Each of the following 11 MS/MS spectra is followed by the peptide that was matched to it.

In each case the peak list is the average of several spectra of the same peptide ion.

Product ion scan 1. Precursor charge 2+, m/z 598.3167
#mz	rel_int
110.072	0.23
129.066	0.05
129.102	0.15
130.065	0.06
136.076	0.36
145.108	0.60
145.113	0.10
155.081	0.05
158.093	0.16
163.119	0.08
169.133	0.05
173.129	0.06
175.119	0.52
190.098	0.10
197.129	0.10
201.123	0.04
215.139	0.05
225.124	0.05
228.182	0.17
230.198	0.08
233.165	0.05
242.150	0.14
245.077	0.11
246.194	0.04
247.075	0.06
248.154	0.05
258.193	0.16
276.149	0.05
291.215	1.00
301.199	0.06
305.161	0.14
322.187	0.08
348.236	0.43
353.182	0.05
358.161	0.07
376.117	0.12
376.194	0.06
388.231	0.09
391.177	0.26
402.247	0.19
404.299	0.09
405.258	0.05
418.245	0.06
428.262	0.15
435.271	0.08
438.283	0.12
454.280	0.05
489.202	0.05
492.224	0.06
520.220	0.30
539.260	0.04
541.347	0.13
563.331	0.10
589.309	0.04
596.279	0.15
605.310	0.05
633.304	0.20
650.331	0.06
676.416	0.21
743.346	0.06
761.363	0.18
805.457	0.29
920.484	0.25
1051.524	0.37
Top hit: (itraq4)-MDELQLFR (confidence 99%)
Modifications: an iTRAQ 4-plex tag on the N-terminus | Calculated monoisotopic mass: 1194.6189 Da
Assignments: 145.108: tag ion | 158.093: y(1)-NH3 | 175.119: y(1) | 248.154: a(1) | 276.149: b(1) | 305.161: y(2)-NH3 | 322.187: y(2) | 358.161: internal DEL | 391.177: b(2) | 418.245: y(3)-NH3 | 435.271: y(3) | 492.224: a(3) | 520.220: b(3) | 563.331: y(4) | 589.309: precursor-H2O++ | 605.310: a(4) | 633.304: b(4) | 676.416: y(5) | 743.346: b(5)-H2O | 761.363: b(5) | 805.457: y(6) | 920.484: y(7)

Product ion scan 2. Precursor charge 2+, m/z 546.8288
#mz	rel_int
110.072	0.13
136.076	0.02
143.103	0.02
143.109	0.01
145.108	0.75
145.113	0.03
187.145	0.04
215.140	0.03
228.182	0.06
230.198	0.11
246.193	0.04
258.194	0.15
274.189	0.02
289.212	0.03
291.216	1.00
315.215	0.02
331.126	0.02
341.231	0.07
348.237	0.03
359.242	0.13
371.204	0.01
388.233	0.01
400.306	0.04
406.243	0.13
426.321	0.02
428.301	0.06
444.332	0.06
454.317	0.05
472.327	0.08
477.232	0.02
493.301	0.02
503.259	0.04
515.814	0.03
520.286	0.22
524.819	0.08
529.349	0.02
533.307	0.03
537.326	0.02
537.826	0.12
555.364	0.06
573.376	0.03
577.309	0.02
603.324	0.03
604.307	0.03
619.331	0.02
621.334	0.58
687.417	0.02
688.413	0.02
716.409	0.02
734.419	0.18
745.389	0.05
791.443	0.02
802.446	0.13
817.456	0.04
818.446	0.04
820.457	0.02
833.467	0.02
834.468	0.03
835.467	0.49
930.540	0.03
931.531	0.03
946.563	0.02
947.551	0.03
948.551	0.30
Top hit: (itraq4)-ITITNDK(itraq4) (confidence 99%)
Modifications: an iTRAQ 4-plex tag on the N-terminus and an iTRAQ 4-plex tag on K7 | Calculated monoisotopic mass: 1091.6430 Da
Assignments: 145.108: tag ion | 187.145: internal TI-CO | 215.140: internal TI | 230.198: a(1) | 258.194: b(1) | 274.189: y(1)-NH3 | 291.216: y(1) | 331.126: internal TND | 341.231: b(2)-H2O | 359.242: b(2) | 388.233: y(2)-H2O | 406.243: y(2) | 444.332: a(3) | 454.317: b(3)-H2O | 472.327: b(3) | 503.259: y(3)-NH3 | 520.286: y(3) | 537.826: precursor-H2O++ | 555.364: b(4)-H2O | 573.376: b(4) | 603.324: y(4)-H2O | 604.307: y(4)-NH3 | 621.334: y(4) | 687.417: b(5) | 716.409: y(5)-H2O | 734.419: y(5) | 802.446: b(6) | 817.456: y(6)-H2O | 818.446: y(6)-NH3 | 835.467: y(6)

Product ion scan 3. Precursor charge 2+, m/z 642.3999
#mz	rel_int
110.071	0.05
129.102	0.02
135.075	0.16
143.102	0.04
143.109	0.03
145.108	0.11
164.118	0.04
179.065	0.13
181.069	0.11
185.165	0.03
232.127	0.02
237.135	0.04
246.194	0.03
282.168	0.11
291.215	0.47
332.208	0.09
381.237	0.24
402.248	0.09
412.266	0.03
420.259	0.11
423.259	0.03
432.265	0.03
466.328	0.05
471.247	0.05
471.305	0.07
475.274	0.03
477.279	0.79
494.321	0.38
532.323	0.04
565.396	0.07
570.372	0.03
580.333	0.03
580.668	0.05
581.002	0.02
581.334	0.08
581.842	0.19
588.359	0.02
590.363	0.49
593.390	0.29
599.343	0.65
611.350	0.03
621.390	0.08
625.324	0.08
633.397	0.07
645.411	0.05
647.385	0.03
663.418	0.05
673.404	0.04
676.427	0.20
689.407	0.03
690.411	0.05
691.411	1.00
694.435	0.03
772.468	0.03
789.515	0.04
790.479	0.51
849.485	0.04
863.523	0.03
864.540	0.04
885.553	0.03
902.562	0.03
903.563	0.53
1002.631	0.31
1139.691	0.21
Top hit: (itraq4)-HVLVTLGEK(itraq4) (confidence 99%)
Modifications: an iTRAQ 4-plex tag on the N-terminus and an iTRAQ 4-plex tag on K9 | Calculated monoisotopic mass: 1282.7853 Da
Assignments: 110.071: imm H | 145.108: tag ion | 282.168: b(1) | 291.215: y(1) | 381.237: b(2) | 402.248: y(2)-H2O | 420.259: y(2) | 466.328: a(3) | 477.279: y(3) | 494.321: b(3) | 565.396: a(4) | 590.363: y(4) | 593.390: b(4) | 633.397: precursor-H2O++ | 673.404: y(5)-H2O | 676.427: b(5)-H2O | 691.411: y(5) | 694.435: b(5) | 772.468: y(6)-H2O | 789.515: b(6)-H2O | 790.479: y(6) | 864.540: b(7) | 885.553: y(7)-H2O | 903.563: y(7) | 1002.631: y(8)

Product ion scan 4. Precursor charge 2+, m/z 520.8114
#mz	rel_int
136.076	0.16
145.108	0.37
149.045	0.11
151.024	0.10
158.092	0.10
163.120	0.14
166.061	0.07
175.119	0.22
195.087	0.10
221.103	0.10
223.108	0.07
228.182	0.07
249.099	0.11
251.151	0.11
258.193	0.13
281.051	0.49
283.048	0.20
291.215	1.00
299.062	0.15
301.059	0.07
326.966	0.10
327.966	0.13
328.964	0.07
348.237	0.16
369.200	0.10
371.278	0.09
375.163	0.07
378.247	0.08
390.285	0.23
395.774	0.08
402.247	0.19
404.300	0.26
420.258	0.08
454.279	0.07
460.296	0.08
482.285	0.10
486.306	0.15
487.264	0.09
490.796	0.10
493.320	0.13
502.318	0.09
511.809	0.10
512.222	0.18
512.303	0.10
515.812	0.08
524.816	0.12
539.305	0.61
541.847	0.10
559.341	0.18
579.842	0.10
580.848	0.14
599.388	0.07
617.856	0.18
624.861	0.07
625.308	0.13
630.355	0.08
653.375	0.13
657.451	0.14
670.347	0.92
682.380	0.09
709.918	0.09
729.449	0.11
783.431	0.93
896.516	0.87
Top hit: (itraq4)-LIMGIGHR (confidence 99%)
Modifications: an iTRAQ 4-plex tag on the N-terminus | Calculated monoisotopic mass: 1039.6083 Da
Assignments: 145.108: tag ion | 158.092: y(1)-NH3 | 175.119: y(1) | 258.193: b(1) | 369.200: y(3) | 371.278: b(2) | 482.285: y(4) | 502.318: b(3) | 511.809: precursor-H2O++ | 512.303: precursor-NH3++ | 539.305: y(5) | 559.341: b(4) | 670.347: y(6) | 729.449: b(6) | 783.431: y(7)

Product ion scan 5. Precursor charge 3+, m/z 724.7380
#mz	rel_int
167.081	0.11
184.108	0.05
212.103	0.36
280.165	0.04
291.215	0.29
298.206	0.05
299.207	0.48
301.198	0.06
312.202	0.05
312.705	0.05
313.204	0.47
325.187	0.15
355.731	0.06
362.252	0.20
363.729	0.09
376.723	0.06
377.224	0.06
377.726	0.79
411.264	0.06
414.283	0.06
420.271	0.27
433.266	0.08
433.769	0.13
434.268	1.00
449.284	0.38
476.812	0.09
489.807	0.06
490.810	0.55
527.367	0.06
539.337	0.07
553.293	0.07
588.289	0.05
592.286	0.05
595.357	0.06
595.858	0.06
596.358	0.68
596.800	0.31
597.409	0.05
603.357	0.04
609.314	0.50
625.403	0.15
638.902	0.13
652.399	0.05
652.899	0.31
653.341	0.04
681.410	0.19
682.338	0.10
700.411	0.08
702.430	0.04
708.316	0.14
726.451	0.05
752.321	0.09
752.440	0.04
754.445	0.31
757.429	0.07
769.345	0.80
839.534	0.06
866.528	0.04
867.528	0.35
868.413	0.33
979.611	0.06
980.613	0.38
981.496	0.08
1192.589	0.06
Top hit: (itraq4)-K(itraq4)AHEILPNLVC(cam)C(cam)SAK(itraq4) (confidence 99%)
Modifications: an iTRAQ 4-plex tag on the N-terminus, an iTRAQ 4-plex tag on K1, carbamidomethylation on C11, carbamidomethylation on C12 and an iTRAQ 4-plex tag on K15 | Calculated monoisotopic mass: 2171.1920 Da
Assignments: 184.108: internal PN-CO | 212.103: internal PN | 291.215: y(1) | 313.204: b(3)++ | 325.187: internal LPN | 362.252: y(2) | 377.726: b(4)++ | 434.268: b(5)++ | 449.284: y(3) | 490.810: b(6)++ | 539.337: b(7)++ | 588.289: y(9)-NH3++ | 592.286: y(4)-NH3 | 596.358: b(8)++ | 596.800: y(9)++ | 597.409: a(3) | 609.314: y(4) | 625.403: b(3) | 652.899: b(9)++ | 653.341: y(10)++ | 702.430: b(10)++ | 726.451: a(4) | 752.321: y(5)-NH3 | 754.445: b(4) | 769.345: y(5) | 839.534: a(5) | 867.528: b(5) | 868.413: y(6) | 980.613: b(6) | 981.496: y(7) | 1192.589: y(9)

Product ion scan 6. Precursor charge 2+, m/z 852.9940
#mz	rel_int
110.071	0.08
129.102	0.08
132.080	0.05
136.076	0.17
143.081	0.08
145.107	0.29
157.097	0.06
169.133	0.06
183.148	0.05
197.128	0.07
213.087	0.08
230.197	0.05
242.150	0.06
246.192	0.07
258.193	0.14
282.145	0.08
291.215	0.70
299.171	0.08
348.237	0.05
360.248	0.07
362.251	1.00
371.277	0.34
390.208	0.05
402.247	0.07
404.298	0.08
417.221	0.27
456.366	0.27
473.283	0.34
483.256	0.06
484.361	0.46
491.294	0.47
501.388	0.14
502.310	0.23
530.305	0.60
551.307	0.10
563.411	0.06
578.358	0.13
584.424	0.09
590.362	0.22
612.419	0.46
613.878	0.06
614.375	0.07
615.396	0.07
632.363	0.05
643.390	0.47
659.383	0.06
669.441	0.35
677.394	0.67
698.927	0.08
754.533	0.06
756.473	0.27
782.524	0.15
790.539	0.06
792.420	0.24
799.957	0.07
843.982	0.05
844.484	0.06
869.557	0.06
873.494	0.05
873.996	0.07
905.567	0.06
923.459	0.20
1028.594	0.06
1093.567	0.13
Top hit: (itraq4)-LLLQGLMDSVEAK(itraq4) (confidence 99%)
Modifications: an iTRAQ 4-plex tag on the N-terminus and an iTRAQ 4-plex tag on K13 | Calculated monoisotopic mass: 1703.9735 Da
Assignments: 145.107: tag ion | 230.197: a(1) | 242.150: internal LQ | 258.193: b(1) | 291.215: y(1) | 299.171: internal LQG | 362.251: y(2) | 371.277: b(2) | 456.366: a(3) | 473.283: y(3)-H2O | 484.361: b(3) | 491.294: y(3) | 584.424: a(4) | 590.362: y(4) | 612.419: b(4) | 659.383: y(5)-H2O | 669.441: b(5) | 677.394: y(5) | 754.533: a(6) | 782.524: b(6) | 792.420: y(6) | 843.982: precursor-H2O++ | 844.484: precursor-NH3++ | 923.459: y(7) | 1028.594: b(8) | 1093.567: y(9)

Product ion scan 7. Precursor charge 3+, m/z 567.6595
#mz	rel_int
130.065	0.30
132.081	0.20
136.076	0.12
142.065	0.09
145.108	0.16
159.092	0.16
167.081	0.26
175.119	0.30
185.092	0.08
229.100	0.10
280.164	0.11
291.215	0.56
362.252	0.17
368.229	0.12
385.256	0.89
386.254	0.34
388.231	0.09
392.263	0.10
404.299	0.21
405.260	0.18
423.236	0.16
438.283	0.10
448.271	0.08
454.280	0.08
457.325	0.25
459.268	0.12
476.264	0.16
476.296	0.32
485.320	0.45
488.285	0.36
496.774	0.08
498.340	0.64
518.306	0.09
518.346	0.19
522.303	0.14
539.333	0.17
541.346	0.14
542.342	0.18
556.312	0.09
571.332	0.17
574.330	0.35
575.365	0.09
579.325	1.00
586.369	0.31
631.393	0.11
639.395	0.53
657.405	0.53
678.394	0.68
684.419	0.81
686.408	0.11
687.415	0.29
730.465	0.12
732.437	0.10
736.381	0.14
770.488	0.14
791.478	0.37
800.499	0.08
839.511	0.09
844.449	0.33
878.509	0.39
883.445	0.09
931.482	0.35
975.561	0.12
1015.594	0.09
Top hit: (itraq4)-LAGVTALSC(cam)WLPLR (confidence 99%)
Modifications: an iTRAQ 4-plex tag on the N-terminus and carbamidomethylation on C9 | Calculated monoisotopic mass: 1699.9565 Da
Assignments: 145.108: tag ion | 159.092: imm W | 175.119: y(1) | 385.256: y(3) | 386.254: b(3) | 457.325: a(4) | 485.320: b(4) | 498.340: y(4) | 586.369: b(5) | 639.395: b(6)-H2O | 657.405: b(6) | 684.419: y(5) | 770.488: b(7) | 839.511: b(8)-H2O | 844.449: y(6) | 931.482: y(7)

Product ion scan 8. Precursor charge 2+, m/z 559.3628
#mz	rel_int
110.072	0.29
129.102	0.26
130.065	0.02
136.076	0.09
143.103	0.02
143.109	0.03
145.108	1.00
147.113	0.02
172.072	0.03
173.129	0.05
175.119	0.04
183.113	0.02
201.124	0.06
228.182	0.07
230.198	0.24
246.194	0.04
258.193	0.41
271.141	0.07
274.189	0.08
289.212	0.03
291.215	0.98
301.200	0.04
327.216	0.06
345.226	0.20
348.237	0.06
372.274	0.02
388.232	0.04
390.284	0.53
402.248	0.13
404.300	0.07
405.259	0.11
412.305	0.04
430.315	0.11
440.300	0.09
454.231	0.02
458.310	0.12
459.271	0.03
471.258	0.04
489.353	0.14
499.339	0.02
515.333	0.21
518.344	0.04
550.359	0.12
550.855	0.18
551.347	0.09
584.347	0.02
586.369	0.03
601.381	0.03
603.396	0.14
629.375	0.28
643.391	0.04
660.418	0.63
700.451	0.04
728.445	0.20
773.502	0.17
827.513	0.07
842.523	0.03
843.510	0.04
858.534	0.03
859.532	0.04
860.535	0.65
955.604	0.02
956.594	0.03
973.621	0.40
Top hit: (itraq4)-ISIGNVVK(itraq4) (confidence 99%)
Modifications: an iTRAQ 4-plex tag on the N-terminus and an iTRAQ 4-plex tag on K8 | Calculated monoisotopic mass: 1116.7110 Da
Assignments: 145.108: tag ion | 172.072: internal GN | 173.129: internal SI-CO | 183.113: internal SI-H2O | 201.124: internal SI | 230.198: a(1) | 258.193: b(1) | 271.141: internal GNV | 274.189: y(1)-NH3 | 291.215: y(1) | 327.216: b(2)-H2O | 345.226: b(2) | 372.274: y(2)-H2O | 390.284: y(2) | 430.315: a(3) | 440.300: b(3)-H2O | 458.310: b(3) | 489.353: y(3) | 515.333: b(4) | 550.359: precursor-H2O++ | 550.855: precursor-NH3++ | 551.347: precursor-NH3++ 13C | 586.369: y(4)-NH3 | 601.381: a(5) | 603.396: y(4) | 629.375: b(5) | 643.391: y(5)-NH3 | 660.418: y(5) | 700.451: a(6) | 728.445: b(6) | 773.502: y(6) | 827.513: b(7) | 842.523: y(7)-H2O | 843.510: y(7)-NH3 | 860.535: y(7)

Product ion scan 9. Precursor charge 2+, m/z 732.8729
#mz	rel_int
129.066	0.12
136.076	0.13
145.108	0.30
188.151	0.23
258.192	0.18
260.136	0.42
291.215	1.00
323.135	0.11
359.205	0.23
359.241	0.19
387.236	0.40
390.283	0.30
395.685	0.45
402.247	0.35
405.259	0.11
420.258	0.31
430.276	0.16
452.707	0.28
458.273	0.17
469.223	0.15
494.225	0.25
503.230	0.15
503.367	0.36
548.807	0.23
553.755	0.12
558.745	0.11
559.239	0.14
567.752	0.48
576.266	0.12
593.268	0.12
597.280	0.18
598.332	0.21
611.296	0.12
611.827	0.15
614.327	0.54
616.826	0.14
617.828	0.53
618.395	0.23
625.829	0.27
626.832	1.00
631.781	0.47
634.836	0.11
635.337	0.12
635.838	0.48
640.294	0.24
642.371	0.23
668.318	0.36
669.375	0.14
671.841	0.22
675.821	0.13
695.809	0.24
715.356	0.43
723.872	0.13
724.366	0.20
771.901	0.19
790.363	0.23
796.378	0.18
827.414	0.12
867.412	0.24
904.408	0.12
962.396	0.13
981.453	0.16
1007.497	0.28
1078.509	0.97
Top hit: (itraq4)-LEPNAQAQMYR (confidence 99%)
Modifications: an iTRAQ 4-plex tag on the N-terminus | Calculated monoisotopic mass: 1463.7313 Da
Assignments: 136.076: imm Y | 145.108: tag ion | 258.192: b(1) | 359.241: a(2) | 387.236: b(2) | 469.223: y(3) | 597.280: y(4) | 598.332: b(4) | 668.318: y(5) | 669.375: b(5) | 723.872: precursor-H2O++ | 724.366: precursor-NH3++ | 796.378: y(6) | 867.412: y(7) | 981.453: y(8) | 1078.509: y(9)

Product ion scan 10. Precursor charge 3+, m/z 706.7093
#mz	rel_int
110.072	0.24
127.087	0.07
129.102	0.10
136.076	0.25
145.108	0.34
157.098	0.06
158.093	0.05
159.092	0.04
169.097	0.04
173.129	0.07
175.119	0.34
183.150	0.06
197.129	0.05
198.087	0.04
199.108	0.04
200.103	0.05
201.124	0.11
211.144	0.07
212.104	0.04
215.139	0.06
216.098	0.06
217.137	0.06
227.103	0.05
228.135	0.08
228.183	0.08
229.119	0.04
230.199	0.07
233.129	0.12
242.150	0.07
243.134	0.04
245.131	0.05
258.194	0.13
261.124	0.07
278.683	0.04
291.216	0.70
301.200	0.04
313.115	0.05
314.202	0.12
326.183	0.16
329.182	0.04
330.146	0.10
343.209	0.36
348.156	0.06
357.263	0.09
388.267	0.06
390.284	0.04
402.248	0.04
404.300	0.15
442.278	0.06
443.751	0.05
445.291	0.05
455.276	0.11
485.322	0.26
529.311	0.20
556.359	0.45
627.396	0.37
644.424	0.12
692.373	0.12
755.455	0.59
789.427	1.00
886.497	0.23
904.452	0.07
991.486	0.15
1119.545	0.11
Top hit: (itraq4)-LVQAAQMLQSDPYSVPAR (confidence 99%)
Modifications: an iTRAQ 4-plex tag on the N-terminus | Calculated monoisotopic mass: 2117.1061 Da
Assignments: 136.076: imm Y | 145.108: tag ion | 158.093: y(1)-NH3 | 169.097: internal PA | 175.119: y(1) | 197.129: internal VP | 198.087: internal QS-H2O | 200.103: internal QA | 216.098: internal QS | 217.137: internal ML-CO | 228.135: internal VQ | 230.199: a(1) | 233.129: internal PY-CO | 242.150: internal LQ | 245.131: internal ML | 258.194: b(1) | 261.124: internal PY | 326.183: y(3)-NH3 | 329.182: internal LQS | 330.146: internal PYS-H2O | 343.209: y(3) | 348.156: internal PYS | 357.263: b(2) | 442.278: y(4) | 485.322: b(3) | 529.311: y(5) | 556.359: b(4) | 627.396: b(5) | 692.373: y(6) | 755.455: b(6) | 789.427: y(7) | 886.497: b(7) | 904.452: y(8) | 991.486: y(9) | 1119.545: y(10)

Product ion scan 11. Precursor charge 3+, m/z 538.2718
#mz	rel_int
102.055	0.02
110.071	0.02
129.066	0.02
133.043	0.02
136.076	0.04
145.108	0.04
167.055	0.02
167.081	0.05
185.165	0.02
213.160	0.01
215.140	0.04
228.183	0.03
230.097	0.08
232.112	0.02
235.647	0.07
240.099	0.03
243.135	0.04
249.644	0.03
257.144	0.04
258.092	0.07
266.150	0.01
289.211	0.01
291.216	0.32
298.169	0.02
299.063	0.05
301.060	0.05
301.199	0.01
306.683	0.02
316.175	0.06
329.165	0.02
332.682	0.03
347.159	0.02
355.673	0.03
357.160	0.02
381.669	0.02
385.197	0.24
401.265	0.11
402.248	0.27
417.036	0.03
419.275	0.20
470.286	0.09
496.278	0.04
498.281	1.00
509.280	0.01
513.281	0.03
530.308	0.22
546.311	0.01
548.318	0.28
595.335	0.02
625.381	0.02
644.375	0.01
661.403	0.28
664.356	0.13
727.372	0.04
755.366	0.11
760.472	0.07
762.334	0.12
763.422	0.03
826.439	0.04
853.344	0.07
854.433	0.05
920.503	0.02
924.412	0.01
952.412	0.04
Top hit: (itraq4)-GNS(ph)LPC(cam)VLEQK(itraq4) (confidence 99%)
Modifications: an iTRAQ 4-plex tag on the N-terminus, phosphorylation on S3, carbamidomethylation on C6 and an iTRAQ 4-plex tag on K11 | Calculated monoisotopic mass: 1611.7935 Da
Assignments: 102.055: imm E | 133.043: imm C(cam) | 145.108: tag ion | 185.165: internal VL-CO | 213.160: internal VL | 215.140: internal LE-CO | 230.097: internal PC(cam)-CO | 243.135: internal LE | 258.092: internal PC(cam) | 266.150: y(3)-NH3++ | 291.216: y(1) | 316.175: b(2) | 357.160: internal PC(cam)V | 385.197: b(3)-H3PO4 | 401.265: y(2)-H2O | 402.248: y(2)-NH3 | 419.275: y(2) | 498.281: b(4)-H3PO4 | 509.280: y(7)++ | 530.308: y(3)-H2O | 548.318: y(3) | 595.335: b(5)-H3PO4 | 644.375: y(4)-NH3 | 661.403: y(4) | 755.366: b(6)-H3PO4 | 760.472: y(5) | 853.344: b(6) | 854.433: b(7)-H3PO4 | 920.503: y(6) | 924.412: a(7) | 952.412: b(7)

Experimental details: Sample from Plasmodium falciparum. Ions fragmented via HCD.